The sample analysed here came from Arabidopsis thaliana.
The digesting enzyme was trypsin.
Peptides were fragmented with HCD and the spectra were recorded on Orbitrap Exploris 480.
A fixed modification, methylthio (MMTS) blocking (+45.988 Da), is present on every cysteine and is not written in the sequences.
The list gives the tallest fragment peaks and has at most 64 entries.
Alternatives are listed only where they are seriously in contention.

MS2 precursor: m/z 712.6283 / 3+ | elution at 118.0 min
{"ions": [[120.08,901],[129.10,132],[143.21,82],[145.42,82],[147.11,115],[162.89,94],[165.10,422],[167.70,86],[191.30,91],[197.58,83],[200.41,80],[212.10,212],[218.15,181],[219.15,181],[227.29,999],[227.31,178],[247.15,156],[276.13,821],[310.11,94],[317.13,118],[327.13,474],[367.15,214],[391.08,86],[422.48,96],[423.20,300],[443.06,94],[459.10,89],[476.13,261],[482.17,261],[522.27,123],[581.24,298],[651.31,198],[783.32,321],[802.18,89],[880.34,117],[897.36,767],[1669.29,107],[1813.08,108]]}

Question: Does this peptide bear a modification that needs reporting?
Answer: No.

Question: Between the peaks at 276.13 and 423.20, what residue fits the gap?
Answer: The step is 147.07; phenylalanine (F) has residue mass 147.07 and matches it.

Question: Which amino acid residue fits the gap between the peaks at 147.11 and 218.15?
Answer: Measured gap 71.04 versus residue mass 71.04: a match to alanine (A).

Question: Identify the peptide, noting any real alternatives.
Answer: FQFVECPNDINAMVDCAK [confident, 99%]

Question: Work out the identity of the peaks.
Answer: 147.11 -> y1, 218.15 -> y2, 367.15 -> y3, 482.17 -> y4, 581.24 -> y5, 783.32 -> y7, 276.13 -> b2, 423.20 -> b3, 522.27 -> b4, 651.31 -> b5, 897.36 -> b7, 129.10 -> y1-H2O, 880.34 -> b7-NH3, 212.10 -> int PN, 219.15 -> int FV-CO, 247.15 -> int FV, 317.13 -> int NAM, 327.13 -> int PND, 476.13 -> int CPND, 120.08 -> F immonium

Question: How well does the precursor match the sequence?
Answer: Expected m/z 712.6291; deviation -1.1 ppm.

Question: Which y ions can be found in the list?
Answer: y1, y2, y3, y4, y5 and y7.

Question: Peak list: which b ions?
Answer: b2, b3, b4, b5 and b7.